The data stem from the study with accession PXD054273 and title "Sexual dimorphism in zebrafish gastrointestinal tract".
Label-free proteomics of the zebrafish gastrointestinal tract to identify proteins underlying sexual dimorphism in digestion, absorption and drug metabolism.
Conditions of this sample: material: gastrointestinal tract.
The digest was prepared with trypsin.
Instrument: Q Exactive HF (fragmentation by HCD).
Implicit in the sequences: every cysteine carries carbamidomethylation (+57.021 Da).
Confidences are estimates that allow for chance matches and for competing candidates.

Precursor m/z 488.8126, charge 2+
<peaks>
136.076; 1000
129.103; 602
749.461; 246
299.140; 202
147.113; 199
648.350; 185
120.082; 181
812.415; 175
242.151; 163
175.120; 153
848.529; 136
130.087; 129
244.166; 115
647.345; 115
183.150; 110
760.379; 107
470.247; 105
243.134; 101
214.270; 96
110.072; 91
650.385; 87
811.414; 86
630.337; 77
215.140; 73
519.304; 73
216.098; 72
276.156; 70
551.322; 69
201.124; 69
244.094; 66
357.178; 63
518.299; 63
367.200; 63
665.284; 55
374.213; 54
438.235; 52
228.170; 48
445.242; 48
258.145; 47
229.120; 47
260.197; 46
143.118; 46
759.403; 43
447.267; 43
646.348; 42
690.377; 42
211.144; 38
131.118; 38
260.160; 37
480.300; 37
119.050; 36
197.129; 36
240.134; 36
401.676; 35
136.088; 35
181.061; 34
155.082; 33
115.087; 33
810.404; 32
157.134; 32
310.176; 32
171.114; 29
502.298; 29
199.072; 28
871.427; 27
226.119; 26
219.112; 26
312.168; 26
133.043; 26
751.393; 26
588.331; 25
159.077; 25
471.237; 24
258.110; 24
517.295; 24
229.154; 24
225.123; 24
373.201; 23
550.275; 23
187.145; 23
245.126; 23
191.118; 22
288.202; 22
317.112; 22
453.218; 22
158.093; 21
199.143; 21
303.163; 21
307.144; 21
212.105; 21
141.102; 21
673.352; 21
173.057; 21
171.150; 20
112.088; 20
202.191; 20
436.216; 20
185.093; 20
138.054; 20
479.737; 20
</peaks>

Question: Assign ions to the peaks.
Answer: 129.103: y(1)-H2O | 130.087: y(1)-NH3 | 136.076: imm. Y | 147.113: y(1) | 211.144: b(2)-NH3 | 228.170: b(2) | 242.151: internal LAG | 310.176: y(2) | 367.200: y(3) | 438.235: y(4) | 480.300: precursor-NH3++ | 551.322: y(5) | 650.385: y(6) | 749.461: y(7) | 848.529: y(8)

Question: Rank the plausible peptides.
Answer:
1) KVVVLAGYK 99%